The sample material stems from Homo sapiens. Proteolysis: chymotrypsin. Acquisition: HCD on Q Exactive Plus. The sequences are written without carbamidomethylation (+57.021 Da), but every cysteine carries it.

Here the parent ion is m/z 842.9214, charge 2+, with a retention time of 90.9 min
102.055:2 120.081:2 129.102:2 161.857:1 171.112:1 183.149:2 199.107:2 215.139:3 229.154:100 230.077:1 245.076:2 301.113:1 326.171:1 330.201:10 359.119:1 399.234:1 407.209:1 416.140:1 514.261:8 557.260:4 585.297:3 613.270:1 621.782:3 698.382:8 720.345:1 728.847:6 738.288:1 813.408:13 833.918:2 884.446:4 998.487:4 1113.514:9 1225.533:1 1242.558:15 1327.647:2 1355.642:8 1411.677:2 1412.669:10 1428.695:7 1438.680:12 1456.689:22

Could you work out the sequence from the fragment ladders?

Precursor: m/z 842.9214; charge: 2+; neutral mass: 1683.828 Da.

For the b series, read from the N-terminus and start from a proton (1.007):
b? 399.234: +398.227 = an unassigned stretch
b? 514.261: +115.027 = D
b? 585.297: +71.036 = A
b? 698.382: +113.085 = L/I
b? 813.408: +115.026 = D
b? 884.446: +71.038 = A
b? 998.487: +114.041 = N
b? 1113.514: +115.027 = D
b? 1242.558: +129.044 = E
b? 1355.642: +113.084 = L/I
b? 1456.689: +101.047 = T
What is left from the last b ion to MH+ less water: 210.14 = a gap, perhaps L/I + P

Partial sequence: [398.227 Da]DALDANDELT[210.14 Da]. Any L could be I.

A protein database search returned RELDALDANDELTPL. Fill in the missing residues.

398.227: REL, 398.228 by calculation
210.14: PL, 210.137 by calculation
The whole peptide comes to 1683.832 Da, against 1683.828 measured.

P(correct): 99%
Annotated peaks: 229.15 [y2], 1456.69 [b13], 1242.56 [b11], 813.41 [b7], 1438.68 [b13-H2O], 330.20 [y3], 1113.51 [b10], 698.38 [b6], 514.26 [b4], 1355.64 [b12], 1428.70 [a13], 728.85 [b13^2], 884.45 [b8], 557.26 [b10^2], 998.49 [b9], 215.14 [int(LT)], 585.30 [b5], 621.78 [b11^2], 833.92 [parent-H2O^2], 199.11 [int(TP)], 1327.65 [a12], 245.08 [int(DE)], 102.06 [immonium E], 613.27 [b11-NH3^2], 416.14 [int(DAND)], 230.08 [int(ND)], 399.23 [b3], 171.11 [int(TP-CO)], 301.11 [int(DAN)], 359.12 [int(NDE)], 1225.53 [b11-NH3], 407.21 [b7^2]